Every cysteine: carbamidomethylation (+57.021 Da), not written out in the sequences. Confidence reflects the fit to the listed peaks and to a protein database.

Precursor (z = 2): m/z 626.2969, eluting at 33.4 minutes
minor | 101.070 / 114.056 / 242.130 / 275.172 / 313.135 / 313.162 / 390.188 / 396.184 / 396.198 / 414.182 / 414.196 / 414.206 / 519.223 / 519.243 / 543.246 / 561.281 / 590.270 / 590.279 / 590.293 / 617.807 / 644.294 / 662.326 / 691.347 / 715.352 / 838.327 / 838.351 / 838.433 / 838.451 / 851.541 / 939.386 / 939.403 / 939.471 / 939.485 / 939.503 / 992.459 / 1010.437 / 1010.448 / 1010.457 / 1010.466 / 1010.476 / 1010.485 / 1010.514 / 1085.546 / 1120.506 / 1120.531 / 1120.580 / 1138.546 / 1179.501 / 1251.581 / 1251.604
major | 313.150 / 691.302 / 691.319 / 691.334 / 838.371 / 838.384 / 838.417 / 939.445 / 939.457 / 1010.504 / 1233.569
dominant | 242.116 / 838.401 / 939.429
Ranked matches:
#1 [+42.0106]-AQATFTAEDQK (0.99)
Modifications: acetylation on the N-terminus
Molecular formula: C53H82N14O21
Matched intensity: 40%
Cleavages seen: 8 of 10
Neutral mass: 1250.579 Da
Order taken from the database: E8-D9, Q10-K11
Peak annotations: 101.070 Imm-Q, 114.056 b1, 242.116 b2, 275.172 y2, 313.150 b3, 396.184 b4-H2O, 414.196 b4, 519.243 y4, 543.246 b5-H2O, 590.279 y5, 644.294 b6-H2O, 662.326 b6, 691.319 y6, 715.352 b7-H2O, 838.401 y7, 939.445 y8, 992.459 y9-H2O, 1010.476 y9, 1120.531 y10-H2O, 1138.546 y10, 1251.581 precursor

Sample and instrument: Material from Gossypium hirsutum was analysed. Recorded for this sample: material: cottonseed meal protein isolate; treatment: gossypol removal (phosphoric acid in ethanol). Digestion: trypsin. MS/MS acquired on TripleTOF 6600.